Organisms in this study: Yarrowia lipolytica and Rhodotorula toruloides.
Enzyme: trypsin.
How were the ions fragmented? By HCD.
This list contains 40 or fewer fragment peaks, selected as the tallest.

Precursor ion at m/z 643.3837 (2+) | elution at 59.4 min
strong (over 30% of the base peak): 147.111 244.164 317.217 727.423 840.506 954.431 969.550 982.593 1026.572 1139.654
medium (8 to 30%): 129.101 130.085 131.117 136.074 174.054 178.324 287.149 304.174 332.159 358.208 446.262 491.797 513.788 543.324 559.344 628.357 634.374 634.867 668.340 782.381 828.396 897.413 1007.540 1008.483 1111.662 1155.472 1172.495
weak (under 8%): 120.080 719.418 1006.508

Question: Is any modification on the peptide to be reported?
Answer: No.

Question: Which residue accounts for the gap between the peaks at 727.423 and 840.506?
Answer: They sit 113.083 apart, and that matches leucine or isoleucine (L/I) (residue mass 113.084).

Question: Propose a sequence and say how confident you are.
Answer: FRPNIVIEGLK [99%]

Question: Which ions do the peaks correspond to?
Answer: {"b10": 1139.654, "b8": 969.550, "b9": 1026.572, "y1": 147.111, "y9": 982.593, "y3": 317.217, "b7": 840.506, "b6": 727.423, "a10": 1111.662, "y1-H2O": 129.101, "b2-NH3": 287.149, "b2": 304.174, "y1-NH3": 130.085, "y4": 446.262, "y5": 559.344, "b9²⁺": 513.788, "prec-H2O²⁺": 634.374, "y9²⁺": 491.797, "b5": 628.357, "prec-NH3²⁺": 634.867, "F immonium": 120.080}

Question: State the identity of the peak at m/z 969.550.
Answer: The ion observed at m/z 969.550 is b8. It represents the first 8 residues (FRPNIVIE), charge 1+.

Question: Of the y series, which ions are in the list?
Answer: y1, y3, y4, y5 and y9.